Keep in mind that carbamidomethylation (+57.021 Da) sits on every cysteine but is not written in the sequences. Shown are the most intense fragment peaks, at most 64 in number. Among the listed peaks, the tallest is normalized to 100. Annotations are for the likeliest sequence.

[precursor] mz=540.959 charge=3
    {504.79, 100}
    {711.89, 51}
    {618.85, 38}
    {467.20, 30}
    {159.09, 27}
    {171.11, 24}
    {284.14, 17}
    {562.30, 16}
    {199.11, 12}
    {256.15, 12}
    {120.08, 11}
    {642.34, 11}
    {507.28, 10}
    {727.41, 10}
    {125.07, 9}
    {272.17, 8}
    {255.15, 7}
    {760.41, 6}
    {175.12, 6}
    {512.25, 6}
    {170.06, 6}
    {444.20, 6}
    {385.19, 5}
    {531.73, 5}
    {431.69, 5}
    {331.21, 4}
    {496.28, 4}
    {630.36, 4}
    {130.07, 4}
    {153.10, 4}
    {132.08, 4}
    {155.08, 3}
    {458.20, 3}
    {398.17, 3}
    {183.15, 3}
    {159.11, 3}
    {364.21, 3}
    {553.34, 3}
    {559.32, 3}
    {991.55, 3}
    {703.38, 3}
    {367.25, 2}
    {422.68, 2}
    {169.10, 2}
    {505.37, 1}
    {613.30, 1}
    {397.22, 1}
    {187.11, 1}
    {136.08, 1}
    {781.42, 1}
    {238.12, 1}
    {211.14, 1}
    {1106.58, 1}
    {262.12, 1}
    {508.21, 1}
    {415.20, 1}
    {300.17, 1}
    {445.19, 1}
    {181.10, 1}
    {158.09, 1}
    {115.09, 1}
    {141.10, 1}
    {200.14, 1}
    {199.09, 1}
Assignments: y1 at 175.12 | y2 at 272.17 | y5 at 642.34 | y8++ at 504.79 | y9++ at 562.30 | y10++ at 618.85 | y11++ at 711.89 | y12++ at 760.41 | y12+++ at 507.28 | b2 at 199.11 | b3 at 385.19 | b5 at 613.30 | y1-NH3 at 158.09 | y2-NH3 at 255.15 | y8-NH3 at 991.55 | y8-NH3++ at 496.28 | y9-NH3 at 1106.58 | b2-H2O at 181.10 | a2 at 171.11 | internal-PL-CO at 183.15 | internal-PL at 211.14 | internal-PW-CO at 256.15 | internal-PW at 284.14 | internal-WL at 300.17 | internal-PLR at 367.25 | internal-WLD at 415.20 | internal-PWLD at 512.25 | imm(W) at 159.09
Proposed peptide: TPWLDPLRPWSPR
P(correct): 99%
Other contenders: none close
Chemical formula: C77H113N21O18; Protein: ABC transporter related protein (Pden_1360, A1B1R7); Residues: 104-116; Protein's organism: Paracoccus denitrificans; Stretches of unproven order: P6-R8, P9-S11
Probably mixed in: TPVAALIGTAPALDGVR, charge 3, m/z 541.31; its peaks: y3 at 331.21 | b6 at 553.34 | y5 at 559.32 | y6 at 630.36 | y7 at 727.41

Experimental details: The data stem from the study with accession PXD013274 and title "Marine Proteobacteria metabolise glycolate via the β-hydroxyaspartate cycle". Sample source (organism): Paracoccus denitrificans PD1222. Sample conditions: strain: PD1222; material: cells; time: mid-exponential phase; extract: SDS lysate, tryptic peptides (SP3). The digestion used trypsin. Analysis was carried out on Q Exactive.